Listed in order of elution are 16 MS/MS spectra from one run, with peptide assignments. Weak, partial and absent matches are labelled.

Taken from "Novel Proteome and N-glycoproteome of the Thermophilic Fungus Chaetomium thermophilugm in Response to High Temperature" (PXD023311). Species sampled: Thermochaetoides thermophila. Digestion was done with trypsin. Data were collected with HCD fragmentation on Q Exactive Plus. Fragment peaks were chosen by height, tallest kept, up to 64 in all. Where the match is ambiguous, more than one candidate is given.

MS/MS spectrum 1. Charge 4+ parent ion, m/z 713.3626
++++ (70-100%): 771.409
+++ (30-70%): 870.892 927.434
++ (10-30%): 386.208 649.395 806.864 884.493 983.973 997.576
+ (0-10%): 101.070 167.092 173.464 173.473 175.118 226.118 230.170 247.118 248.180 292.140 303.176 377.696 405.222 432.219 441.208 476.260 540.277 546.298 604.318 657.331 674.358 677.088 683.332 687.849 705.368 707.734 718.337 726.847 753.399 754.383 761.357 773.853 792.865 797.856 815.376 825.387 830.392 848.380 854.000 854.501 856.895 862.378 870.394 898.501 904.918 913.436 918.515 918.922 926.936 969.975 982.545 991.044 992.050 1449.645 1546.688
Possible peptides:
- [+229.1629]-H[+57.0215]PIAQTNDSDSC[+57.0215]QIIIPQSQVGR [0.25]
- [+229.1629]-HPIAQTND[+57.0215]SDSC[+57.0215]QIIIPQSQVGR [0.05]
- [+229.1629]-HPIAQTNDSD[+57.0215]SC[+57.0215]QIIIPQSQVGR [0.05]
Precursor neutral mass: 2849.421 Da
Interpreted peaks for the first candidate: 101.070: imm(Q), 175.118: y1, 226.118: internal-PQ, 230.170: whole tag, 377.696: y7-NH3(2+), 386.208: y7(2+), 441.208: internal-PQSQ, 540.277: internal-PQSQV, 546.298: y5, 657.331: y6-NH3, 674.358: y6, 683.332: b10(2+), 718.337: b11-NH3(2+), 726.847: b11(2+), 753.399: y7-H2O, 754.383: y7-NH3, 771.409: y7, 797.856: b12-H2O(2+), 806.864: b12(2+), 862.378: b13-NH3(2+), 870.892: b13(2+), 884.493: y8, 918.922: b14-NH3(2+), 927.434: b14(2+), 983.973: b15(2+), 997.576: y9

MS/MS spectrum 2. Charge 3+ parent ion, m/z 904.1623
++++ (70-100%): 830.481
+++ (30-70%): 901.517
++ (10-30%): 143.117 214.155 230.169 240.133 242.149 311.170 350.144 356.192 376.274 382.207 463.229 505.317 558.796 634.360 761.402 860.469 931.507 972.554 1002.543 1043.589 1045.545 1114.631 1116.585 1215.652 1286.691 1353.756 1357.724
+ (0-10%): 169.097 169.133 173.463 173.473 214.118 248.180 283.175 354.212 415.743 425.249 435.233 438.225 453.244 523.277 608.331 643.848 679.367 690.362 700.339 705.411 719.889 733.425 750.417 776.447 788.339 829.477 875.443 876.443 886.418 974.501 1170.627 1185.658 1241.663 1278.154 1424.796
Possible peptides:
- [+229.1629]-IANPE[+57.0215]AYAVAAPAAAAAAPVEEK[+229.1629] [0.65]
Precursor neutral mass: 2709.465 Da
Interpreted peaks: 169.097: internal-AP, 214.118: internal-AAA, 230.169: whole tag, 240.133: internal-AAP, 242.149: internal-AVA, 311.170: internal-AAPA, 376.274: y1, 382.207: internal-PAAAA, 415.743: y5(2+), 453.244: internal-PAAAAA, 505.317: y2, 634.360: y3, 733.425: y4, 830.481: y5, 901.517: y6, 972.554: y7, 1043.589: y8, 1045.545: b7, 1114.631: y9, 1116.585: b8, 1185.658: y10, 1215.652: b9, 1286.691: b10, 1353.756: y12, 1357.724: b11, 1424.796: y13

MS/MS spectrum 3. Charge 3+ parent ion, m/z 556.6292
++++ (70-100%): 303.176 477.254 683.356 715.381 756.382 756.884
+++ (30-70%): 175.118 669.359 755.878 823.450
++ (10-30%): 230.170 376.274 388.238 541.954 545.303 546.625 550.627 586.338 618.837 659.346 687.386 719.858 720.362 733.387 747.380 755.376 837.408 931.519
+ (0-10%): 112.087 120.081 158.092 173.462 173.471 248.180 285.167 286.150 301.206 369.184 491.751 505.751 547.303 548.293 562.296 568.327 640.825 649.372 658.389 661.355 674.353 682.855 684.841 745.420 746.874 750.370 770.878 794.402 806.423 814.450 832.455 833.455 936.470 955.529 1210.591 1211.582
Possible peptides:
- [+229.1629]-ASPTEVSSILEQR + a sodium ion in place of a proton (+21.982 Da) (site open) [0.90]
Protein: ATP synthase subunit alpha (CTHT_0073120, G0SHR7); Taxon: Chaetomium thermophilum; Precursor neutral mass: 1666.866 Da
Interpreted peaks: 112.087: imm(R-NH3), 158.092: y1-NH3, 175.118: y1, 230.170: whole tag, 285.167: y2-H2O, 286.150: y2-NH3, 301.206: b1, 303.176: y2, 388.238: b2, 545.303: y4, 550.627: precursor-H2O(3+), 568.327: b4-H2O, 586.338: b4, 640.825: y11(2+), 658.389: y5, 745.420: y6, 832.455: y7, 931.519: y8

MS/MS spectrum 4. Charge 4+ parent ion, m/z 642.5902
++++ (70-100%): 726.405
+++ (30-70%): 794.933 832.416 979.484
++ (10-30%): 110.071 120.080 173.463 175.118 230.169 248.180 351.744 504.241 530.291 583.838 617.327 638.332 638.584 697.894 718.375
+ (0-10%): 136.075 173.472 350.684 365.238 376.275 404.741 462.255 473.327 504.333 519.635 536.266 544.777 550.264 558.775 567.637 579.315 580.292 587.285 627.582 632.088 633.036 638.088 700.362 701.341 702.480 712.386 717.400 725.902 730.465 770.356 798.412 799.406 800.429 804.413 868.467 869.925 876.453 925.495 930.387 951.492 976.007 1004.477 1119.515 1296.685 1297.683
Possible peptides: no reliable match
Precursor neutral mass: 2566.332 Da

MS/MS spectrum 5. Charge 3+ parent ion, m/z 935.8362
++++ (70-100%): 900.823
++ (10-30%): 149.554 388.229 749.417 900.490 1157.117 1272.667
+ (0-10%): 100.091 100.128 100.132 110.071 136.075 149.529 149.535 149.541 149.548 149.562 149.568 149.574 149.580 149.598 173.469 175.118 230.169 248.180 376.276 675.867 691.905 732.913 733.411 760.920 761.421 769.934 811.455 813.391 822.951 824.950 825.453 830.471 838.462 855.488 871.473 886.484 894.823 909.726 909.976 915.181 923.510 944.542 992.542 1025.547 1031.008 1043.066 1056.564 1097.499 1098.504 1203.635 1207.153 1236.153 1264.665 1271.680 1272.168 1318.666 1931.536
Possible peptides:
- [+229.1629]-GNEM[+57.0215]AEVLK[+229.1629]DFPELTIDVGGR [0.15]
- [+229.1629]-GNE[+57.0215]MAEVLK[+229.1629]DFPELTIDVGGR [0.10]
- [+229.1629]-GNEMAE[+57.0215]VLK[+229.1629]DFPELTIDVGGR [0.10]
Precursor neutral mass: 2804.487 Da
Interpreted peaks for the first candidate: 175.118: y1, 230.169: whole tag, 388.229: y4, 830.471: y8, 838.462: y13(2+), 886.484: y14-NH3(2+), 944.542: y15(2+), 1056.564: y10, 1203.635: y11, 1318.666: y12

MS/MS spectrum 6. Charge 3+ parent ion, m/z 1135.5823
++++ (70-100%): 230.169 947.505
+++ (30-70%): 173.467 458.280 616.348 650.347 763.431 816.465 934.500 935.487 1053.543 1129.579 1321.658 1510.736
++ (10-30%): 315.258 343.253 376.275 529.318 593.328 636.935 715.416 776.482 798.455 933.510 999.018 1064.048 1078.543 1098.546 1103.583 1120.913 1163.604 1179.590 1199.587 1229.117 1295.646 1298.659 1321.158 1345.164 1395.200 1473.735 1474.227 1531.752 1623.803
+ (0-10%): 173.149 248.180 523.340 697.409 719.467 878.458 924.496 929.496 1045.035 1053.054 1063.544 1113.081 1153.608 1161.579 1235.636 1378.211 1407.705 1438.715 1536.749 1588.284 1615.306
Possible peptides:
- [+229.1629]-IDASVTMMTVEEK[+229.1629]PDVTYGDIGGC[+57.0215]K[+229.1629] selected as M+1 [0.99]
Mods: a TMT 6/10/11-plex tag on the N-terminus, a TMT 6/10/11-plex tag on K13, carbamidomethylation on C24 and a TMT 6/10/11-plex tag on K25; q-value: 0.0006; Protein: 26S proteasome regulatory subunit 7 homolog (CTHT_0054470, G0SBR1); Taxon: Chaetomium thermophilum; Precursor neutral mass: 3403.725 Da (M+1 peak)
Interpreted peaks: 230.169: whole tag, 315.258: a1, 343.253: b1, 376.275: y1, 458.280: b2, 529.318: b3, 593.328: y3, 616.348: b4, 650.347: y4, 697.409: b5-H2O, 715.416: b5, 763.431: y5, 798.455: b6-H2O, 816.465: b6, 878.458: y6, 929.496: b7-H2O, 934.500: y13(2+), 935.487: y7, 947.505: b7, 999.018: y14(2+), 1045.035: b15-NH3(2+), 1053.543: b15(2+), 1063.544: y15(2+), 1064.048: y15(2+) 13C, 1078.543: b8, 1098.546: y8, 1113.081: y16(2+), 1129.579: precursor-NH3(3+), 1153.608: b17(2+), 1161.579: b9-H2O, 1163.604: y17(2+), 1179.590: b9, 1199.587: y9, 1229.117: y18(2+), 1298.659: y10, 1321.158: b20(2+), 1321.658: b20(2+) 13C, 1345.164: y20(2+), 1407.705: b11, 1473.735: y23(2+), 1474.227: y23(2+) 13C, 1510.736: y12, 1536.749: b12

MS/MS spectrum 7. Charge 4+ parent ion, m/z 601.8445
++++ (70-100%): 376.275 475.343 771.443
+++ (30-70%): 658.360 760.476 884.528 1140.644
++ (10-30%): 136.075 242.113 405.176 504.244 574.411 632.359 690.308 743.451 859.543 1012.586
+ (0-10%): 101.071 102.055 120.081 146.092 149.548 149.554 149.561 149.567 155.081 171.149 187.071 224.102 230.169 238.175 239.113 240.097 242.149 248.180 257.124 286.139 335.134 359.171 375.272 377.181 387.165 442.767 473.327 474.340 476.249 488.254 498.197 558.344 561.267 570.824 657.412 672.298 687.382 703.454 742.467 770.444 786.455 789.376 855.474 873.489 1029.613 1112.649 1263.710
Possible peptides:
- [+229.1629]-EELGLLQQPGSYVGEVVK[+229.1629] selected as M+1 [0.99]
Mods: a TMT 6/10/11-plex tag on the N-terminus and a TMT 6/10/11-plex tag on K18; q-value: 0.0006; Protein: 26S proteasome regulatory subunit 8 homolog (CTHT_0007690, G0RYS1); Taxon: Chaetomium thermophilum; Precursor neutral mass: 2403.349 Da (M+1 peak)
Interpreted peaks: 101.071: imm(Q), 102.055: imm(E), 136.075: imm(Y), 155.081: internal-PG, 187.071: internal-GE, 224.102: internal-PGS-H2O, 230.169: whole tag, 238.175: y2(2+), 242.113: internal-PGS, 242.149: internal-LQ, 257.124: internal-QQ, 286.139: internal-VGE, 376.275: y1, 405.176: internal-PGSY, 475.343: y2, 488.254: b2, 504.244: internal-PGSYV, 561.267: internal-PGSYVG, 574.411: y3, 632.359: y10(2+), 658.360: b4, 687.382: y11-H2O(2+), 703.454: y4, 742.467: y5-H2O, 743.451: y5-NH3, 760.476: y5, 771.443: b5, 859.543: y6, 884.528: b6, 1012.586: b7, 1112.649: a8, 1140.644: b8, 1263.710: y10

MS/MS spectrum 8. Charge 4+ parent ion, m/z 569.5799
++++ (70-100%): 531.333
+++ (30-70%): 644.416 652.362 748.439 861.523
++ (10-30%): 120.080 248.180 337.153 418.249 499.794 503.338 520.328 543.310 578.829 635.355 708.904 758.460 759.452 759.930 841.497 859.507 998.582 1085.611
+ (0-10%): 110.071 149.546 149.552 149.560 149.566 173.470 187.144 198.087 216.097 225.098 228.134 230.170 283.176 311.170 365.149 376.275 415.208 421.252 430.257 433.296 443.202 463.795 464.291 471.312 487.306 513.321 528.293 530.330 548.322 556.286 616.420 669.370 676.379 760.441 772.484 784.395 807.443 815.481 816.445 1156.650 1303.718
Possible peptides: no reliable match
Precursor neutral mass: 2274.290 Da

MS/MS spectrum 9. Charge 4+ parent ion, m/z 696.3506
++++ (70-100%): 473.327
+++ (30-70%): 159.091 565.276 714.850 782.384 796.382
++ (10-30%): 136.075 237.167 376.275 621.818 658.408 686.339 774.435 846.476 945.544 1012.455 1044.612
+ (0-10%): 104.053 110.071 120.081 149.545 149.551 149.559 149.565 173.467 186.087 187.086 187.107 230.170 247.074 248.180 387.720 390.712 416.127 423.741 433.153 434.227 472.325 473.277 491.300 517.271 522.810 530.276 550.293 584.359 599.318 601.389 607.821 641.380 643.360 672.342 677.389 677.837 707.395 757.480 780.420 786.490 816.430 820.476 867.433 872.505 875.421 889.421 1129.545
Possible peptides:
- [+229.1629]-DGQLHSFDLEGYWMDVGQPK[+229.1629] selected as M+2 [0.99]
Mods: a TMT 6/10/11-plex tag on the N-terminus and a TMT 6/10/11-plex tag on K20; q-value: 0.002; Protein: Mannose-1-phosphate guanyltransferase (CTHT_0042260, G0SAH0); Taxon: Chaetomium thermophilum; Precursor neutral mass: 2781.373 Da (M+2 peak)
Interpreted peaks: 104.053: imm(M), 110.071: imm(H), 120.081: imm(F), 136.075: imm(Y), 159.091: imm(W), 186.087: internal-GQ, 230.170: whole tag, 237.167: y2(2+), 247.074: internal-MD, 376.275: y1, 390.712: b5(2+), 433.153: internal-WMD, 434.227: b6(2+), 473.327: y2, 530.276: b3, 565.276: b8(2+), 584.359: y3-NH3, 601.389: y3, 621.818: b9(2+), 641.380: y4-NH3, 643.360: b4, 658.408: y4, 686.339: b10(2+), 714.850: b11(2+), 757.480: y5, 780.420: b5, 796.382: b12(2+), 872.505: y6, 875.421: y13-NH3(2+), 889.421: b13(2+), 1012.455: b15(2+), 1129.545: b8

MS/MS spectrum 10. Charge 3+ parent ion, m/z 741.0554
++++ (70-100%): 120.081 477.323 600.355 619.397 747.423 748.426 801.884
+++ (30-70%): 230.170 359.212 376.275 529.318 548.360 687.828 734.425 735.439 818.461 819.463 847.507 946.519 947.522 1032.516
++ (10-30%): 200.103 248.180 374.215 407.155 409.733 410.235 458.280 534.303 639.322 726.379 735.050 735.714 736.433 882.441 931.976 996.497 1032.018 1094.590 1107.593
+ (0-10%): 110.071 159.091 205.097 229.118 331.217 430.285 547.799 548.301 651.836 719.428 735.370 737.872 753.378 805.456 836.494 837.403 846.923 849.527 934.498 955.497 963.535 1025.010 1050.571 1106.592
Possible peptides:
- [+229.1629]-EVAAFAQFGSDLDAATK[+229.1629], carrying a sodium ion in place of a proton (+21.982 Da) at an undetermined site [0.90]
Protein: ATP synthase subunit alpha (CTHT_0073120, G0SHR7); Taxon: Chaetomium thermophilum; Precursor neutral mass: 2220.144 Da
Interpreted peaks: 120.081: imm(F), 200.103: internal-AQ, 205.097: internal-FG, 229.118: internal-LD, 230.170: whole tag, 331.217: a1, 359.212: b1, 376.275: y1, 430.285: a2, 458.280: b2, 477.323: y2, 529.318: b3, 548.360: y3, 600.355: b4, 619.397: y4, 719.428: a5, 734.425: y5, 735.050: precursor-H2O(3+), 737.872: y12(2+), 747.423: b5, 818.461: b6, 846.923: y14(2+), 847.507: y6, 882.441: y15(2+), 931.976: y16(2+), 946.519: b7

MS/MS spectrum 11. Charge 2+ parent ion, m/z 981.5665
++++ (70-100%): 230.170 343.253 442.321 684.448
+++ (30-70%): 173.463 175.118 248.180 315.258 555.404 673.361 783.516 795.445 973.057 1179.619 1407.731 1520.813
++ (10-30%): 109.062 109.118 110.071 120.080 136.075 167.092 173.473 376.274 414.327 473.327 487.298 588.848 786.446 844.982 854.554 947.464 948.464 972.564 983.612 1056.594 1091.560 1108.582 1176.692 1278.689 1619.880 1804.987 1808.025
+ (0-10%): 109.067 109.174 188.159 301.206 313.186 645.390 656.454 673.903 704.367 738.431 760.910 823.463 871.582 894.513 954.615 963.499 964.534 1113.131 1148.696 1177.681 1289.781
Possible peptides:
- [+229.1629]-LVLEVAQH[+57.0215]LGENVVR [0.75]
Precursor neutral mass: 1961.118 Da
Interpreted peaks: 110.071: imm(H), 175.118: y1, 230.170: whole tag, 313.186: internal-NVV, 315.258: a1, 343.253: b1, 414.327: a2, 442.321: b2, 487.298: y4, 555.404: b3, 588.848: b8(2+), 645.390: b9(2+), 656.454: a4, 673.361: y6, 673.903: b10(2+), 684.448: b4, 704.367: y12(2+), 760.910: y13(2+), 783.516: b5, 786.446: y7, 795.445: b12(2+), 844.982: b13(2+), 854.554: b6, 894.513: b14(2+), 963.499: y8-NH3, 972.564: precursor-H2O(2+), 973.057: precursor-NH3(2+), 1091.560: y9-NH3, 1108.582: y9, 1148.696: a8, 1176.692: b8, 1179.619: y10, 1278.689: y11, 1289.781: b9, 1407.731: y12, 1520.813: y13, 1619.880: y14

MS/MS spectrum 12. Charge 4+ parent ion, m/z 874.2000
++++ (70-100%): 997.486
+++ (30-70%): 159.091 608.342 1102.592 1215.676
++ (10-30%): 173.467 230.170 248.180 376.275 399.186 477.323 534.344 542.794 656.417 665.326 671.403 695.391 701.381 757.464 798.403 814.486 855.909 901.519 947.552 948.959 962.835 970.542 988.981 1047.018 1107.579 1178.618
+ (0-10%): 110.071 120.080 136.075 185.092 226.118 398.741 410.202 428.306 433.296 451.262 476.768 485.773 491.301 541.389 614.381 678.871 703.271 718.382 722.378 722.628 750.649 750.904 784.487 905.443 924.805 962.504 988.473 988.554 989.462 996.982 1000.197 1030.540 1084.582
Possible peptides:
- [+229.1629]-VVLDTGSSNLWVPSVDC[+57.0215]GSIAC[+57.0215]YLH[+57.0215]TK[+229.1629] [0.75]
Precursor neutral mass: 3492.771 Da
Interpreted peaks: 110.071: imm(H), 136.075: imm(Y), 159.091: imm(W), 185.092: internal-PS, 230.170: whole tag, 376.275: y1, 399.186: internal-PSVD, 428.306: b2, 477.323: y2, 541.389: b3, 656.417: b4, 665.326: y15(3+), 671.403: y3, 718.382: y10(2+), 757.464: b5, 784.487: y4, 798.403: y11(2+), 814.486: b6, 855.909: y12(2+), 901.519: b7, 905.443: y13(2+), 947.552: y5, 948.959: y14(2+), 970.542: b8-H2O, 988.473: y15-H2O(2+), 988.554: b8, 988.981: y15-NH3(2+), 997.486: y15(2+), 1047.018: y16(2+), 1084.582: b9-H2O, 1102.592: b9, 1107.579: y6, 1178.618: y7, 1215.676: b10

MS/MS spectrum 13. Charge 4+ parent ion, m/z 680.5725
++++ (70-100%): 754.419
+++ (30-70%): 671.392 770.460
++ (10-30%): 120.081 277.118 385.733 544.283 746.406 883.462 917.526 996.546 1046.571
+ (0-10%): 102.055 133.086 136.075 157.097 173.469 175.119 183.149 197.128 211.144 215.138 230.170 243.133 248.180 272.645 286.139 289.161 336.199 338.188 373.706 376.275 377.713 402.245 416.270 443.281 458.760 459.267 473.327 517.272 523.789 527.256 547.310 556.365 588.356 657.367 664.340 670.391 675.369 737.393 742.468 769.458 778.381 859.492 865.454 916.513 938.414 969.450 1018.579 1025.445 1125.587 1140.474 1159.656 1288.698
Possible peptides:
- [+229.1629]-SVMQALGVEVDGYDSC[+57.0215]NFDINR selected as M+1 [0.99]
Mods: a TMT 6/10/11-plex tag on the N-terminus and carbamidomethylation on C16; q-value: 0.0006; Protein: Carboxypeptidase (CTHT_0026440, G0S6J5); Taxon: Chaetomium thermophilum; Precursor neutral mass: 2718.261 Da (M+1 peak)
Interpreted peaks: 102.055: imm(E), 120.081: imm(F), 136.075: imm(Y), 175.119: y1, 230.170: whole tag, 289.161: y2, 402.245: y3, 416.270: b2, 517.272: y4, 547.310: b3, 664.340: y5, 675.369: b4, 746.406: b5, 778.381: y6, 859.492: b6, 916.513: b7, 938.414: y7, 1025.445: y8, 1140.474: y9

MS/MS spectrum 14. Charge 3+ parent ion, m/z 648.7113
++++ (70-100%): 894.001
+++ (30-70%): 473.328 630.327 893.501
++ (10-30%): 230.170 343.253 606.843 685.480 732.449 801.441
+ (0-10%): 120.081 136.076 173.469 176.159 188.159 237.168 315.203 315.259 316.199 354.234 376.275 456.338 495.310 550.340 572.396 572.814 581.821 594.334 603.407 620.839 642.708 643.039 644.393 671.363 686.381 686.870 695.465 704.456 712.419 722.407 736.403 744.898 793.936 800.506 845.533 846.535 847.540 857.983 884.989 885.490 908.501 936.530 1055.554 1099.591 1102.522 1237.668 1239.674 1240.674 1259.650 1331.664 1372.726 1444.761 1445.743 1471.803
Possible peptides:
- [+229.1629]-IIFELYNDIVPK[+229.1629], carrying a sodium ion in place of a proton (+21.982 Da) at an undetermined site [0.90]
Protein: peptidylprolyl isomerase (CTHT_0046150, G0S9J9); Taxon: Chaetomium thermophilum; Precursor neutral mass: 1943.112 Da
Interpreted peaks: 120.081: imm(F), 136.076: imm(Y), 230.170: whole tag, 237.168: y2(2+), 315.259: a1, 343.253: b1, 376.275: y1, 456.338: b2, 473.328: y2, 572.396: y3, 603.407: b3, 606.843: y8(2+), 642.708: precursor-H2O(3+), 643.039: precursor-NH3(3+), 671.363: y9(2+), 685.480: y4, 704.456: a4, 732.449: b4, 744.898: y10(2+), 801.441: y11(2+), 845.533: b5, 936.530: y6, 1099.591: y7, 1259.650: b8, 1372.726: b9, 1471.803: b10

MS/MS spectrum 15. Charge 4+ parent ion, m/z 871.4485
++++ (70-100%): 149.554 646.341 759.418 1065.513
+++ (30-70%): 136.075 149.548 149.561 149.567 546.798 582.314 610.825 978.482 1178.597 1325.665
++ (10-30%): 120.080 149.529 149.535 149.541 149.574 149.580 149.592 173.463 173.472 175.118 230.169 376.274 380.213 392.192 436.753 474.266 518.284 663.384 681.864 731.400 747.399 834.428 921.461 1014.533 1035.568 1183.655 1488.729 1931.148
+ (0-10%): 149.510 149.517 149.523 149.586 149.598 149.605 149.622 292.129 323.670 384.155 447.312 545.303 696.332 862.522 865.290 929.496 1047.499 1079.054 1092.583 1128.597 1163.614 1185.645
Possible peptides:
- [+229.1629]-SGSNALLYGAGAAVLAGAGYYFLSGSSTTAAVER selected as M+1 [0.90]
Mods: a TMT 6/10/11-plex tag on the N-terminus; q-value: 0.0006; Protein: NADH-cytochrome b5 reductase (CTHT_0060350, G0SF05); Taxon: Chaetomium thermophilum; Precursor neutral mass: 3481.765 Da (M+1 peak)
Interpreted peaks: 120.080: imm(F), 136.075: imm(Y), 175.118: y1, 230.169: whole tag, 292.129: internal-YGA, 384.155: internal-GYY, 474.266: y4, 545.303: y5, 747.399: y7, 759.418: b6, 834.428: y8, 921.461: y9, 978.482: y10, 1035.568: b8, 1047.499: y11-H2O, 1065.513: y11, 1092.583: b9, 1163.614: b10, 1178.597: y12, 1325.665: y13, 1488.729: y14

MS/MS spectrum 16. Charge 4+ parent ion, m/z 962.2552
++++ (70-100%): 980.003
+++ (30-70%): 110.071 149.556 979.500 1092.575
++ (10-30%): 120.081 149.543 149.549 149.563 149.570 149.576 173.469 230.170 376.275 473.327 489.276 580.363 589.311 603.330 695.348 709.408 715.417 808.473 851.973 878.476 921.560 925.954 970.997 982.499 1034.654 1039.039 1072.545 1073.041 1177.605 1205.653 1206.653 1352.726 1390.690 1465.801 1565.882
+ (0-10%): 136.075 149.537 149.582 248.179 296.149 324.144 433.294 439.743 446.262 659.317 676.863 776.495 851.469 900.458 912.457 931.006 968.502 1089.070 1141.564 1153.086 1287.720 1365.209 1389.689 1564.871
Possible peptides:
- [+229.1629]-SLGLDYVDLFLVHWPLLMNPN[+0.9840]GNDDRFPK[+229.1629] selected as M+1 [0.90]
Mods: a TMT 6/10/11-plex tag on the N-terminus, deamidation on N21 and a TMT 6/10/11-plex tag on K29; Protein: Reductase-like protein (CTHT_0011490, G0S0W6); Taxon: Chaetomium thermophilum; Precursor neutral mass: 3844.992 Da (M+1 peak)
Interpreted peaks: 110.071: imm(H), 120.081: imm(F), 136.075: imm(Y), 230.170: whole tag, 376.275: y1, 446.262: y5(2+), 473.327: y2, 589.311: y8(2+), 695.348: y10(2+), 715.417: b5, 776.495: y4, 851.469: b13(2+), 851.973: b13(2+) 13C, 878.476: b6, 970.997: y15-NH3(2+), 979.500: y15(2+), 980.003: y15(2+) 13C, 1072.545: y16(2+), 1073.041: y16(2+) 13C, 1092.575: b8, 1177.605: y8, 1205.653: b9, 1206.653: b9 13C, 1352.726: b10, 1389.689: y10, 1390.690: y10 13C, 1465.801: b11, 1564.871: b12, 1565.882: b12 13C